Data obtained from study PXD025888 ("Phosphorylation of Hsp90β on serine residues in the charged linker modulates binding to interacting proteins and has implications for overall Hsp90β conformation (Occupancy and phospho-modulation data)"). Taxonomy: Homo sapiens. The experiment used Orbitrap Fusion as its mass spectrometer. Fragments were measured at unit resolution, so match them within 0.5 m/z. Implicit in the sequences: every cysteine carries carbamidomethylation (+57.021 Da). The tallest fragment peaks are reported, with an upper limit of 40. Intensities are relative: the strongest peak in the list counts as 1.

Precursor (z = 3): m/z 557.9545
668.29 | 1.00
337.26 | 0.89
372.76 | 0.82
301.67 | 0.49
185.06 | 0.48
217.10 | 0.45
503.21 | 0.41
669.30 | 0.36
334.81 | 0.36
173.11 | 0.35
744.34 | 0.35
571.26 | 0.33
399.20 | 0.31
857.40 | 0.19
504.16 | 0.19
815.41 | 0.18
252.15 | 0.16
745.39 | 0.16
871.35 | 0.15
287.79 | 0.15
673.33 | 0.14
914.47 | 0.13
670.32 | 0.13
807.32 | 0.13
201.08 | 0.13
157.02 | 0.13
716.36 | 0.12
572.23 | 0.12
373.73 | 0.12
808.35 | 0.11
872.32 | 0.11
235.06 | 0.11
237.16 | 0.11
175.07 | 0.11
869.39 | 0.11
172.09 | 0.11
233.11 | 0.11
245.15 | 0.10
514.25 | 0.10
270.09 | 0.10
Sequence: HLDHVAALFPGDVDR[+10.0083]
Probability correct: 0.99
Modified residues: a heavy SILAC label on R15
Formula: C68[13C]6H112N18[15N]4O22
Mass error: +0.7 ppm
Order not fixed by the main ion series: H1-H4, V13-D14
Ion assignments: 185.06 (y1); 399.20 (y3); 514.25 (y4); 571.26 (y5); 668.29 (y6); 334.81 (y6^2); 815.41 (y7); 503.21 (b4); 252.15 (b4^2); 301.67 (b5^2); 673.33 (b6); 337.26 (b6^2); 372.76 (b7^2); 857.40 (b8); 233.11 (b2-H2O); 744.34 (b7 or b14^2); 572.23 (y5+i); 669.30 (y6+i)